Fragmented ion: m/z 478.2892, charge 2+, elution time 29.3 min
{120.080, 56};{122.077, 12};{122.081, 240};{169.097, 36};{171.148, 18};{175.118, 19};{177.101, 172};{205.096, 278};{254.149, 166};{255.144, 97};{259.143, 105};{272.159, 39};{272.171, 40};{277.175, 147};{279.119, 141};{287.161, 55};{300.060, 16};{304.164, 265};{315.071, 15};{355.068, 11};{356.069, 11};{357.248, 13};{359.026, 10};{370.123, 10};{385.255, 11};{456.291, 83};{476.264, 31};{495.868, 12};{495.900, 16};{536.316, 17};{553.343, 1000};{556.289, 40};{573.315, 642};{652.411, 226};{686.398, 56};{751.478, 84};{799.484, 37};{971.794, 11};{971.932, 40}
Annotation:
- 175.12: y1 +R
- 272.17: y2 +P
- 385.26: y3 +L
- 456.29: y4 +A
- 553.34: y5 +P
- 277.18: y5++
- 652.41: y6 +V
- 751.48: y7 +V
- 205.10: b2 +GF
- 304.16: b3 +V
- 255.14: y2-NH3
- 536.32: y5-NH3
- 177.10: a2
- 169.10: int PA
- 120.08: imm(F)
Suggested sequence: GFVVPALPR
P(correct): 0.99
Other possibilities: nothing close
Mods: none
Elemental formula: C46H74N12O10
Calculated mass: 954.5651 Da
Precursor error: -1.3 ppm
Bonds covered: 7 of 8
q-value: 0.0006
Organism: Spironucleus salmonicida
Another precursor seems to contribute: ASLIPGMLR (2+), giving b3 272.16, y4 476.26, y5 573.32, y6 686.40, y7 799.48

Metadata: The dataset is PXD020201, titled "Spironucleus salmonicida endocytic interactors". The sample under study is from Spironucleus salmonicida. Recorded for this sample: extract: native anti-HA co-immunoprecipitation eluate. Digestion: trypsin. Instrument used: Orbitrap Fusion Lumos.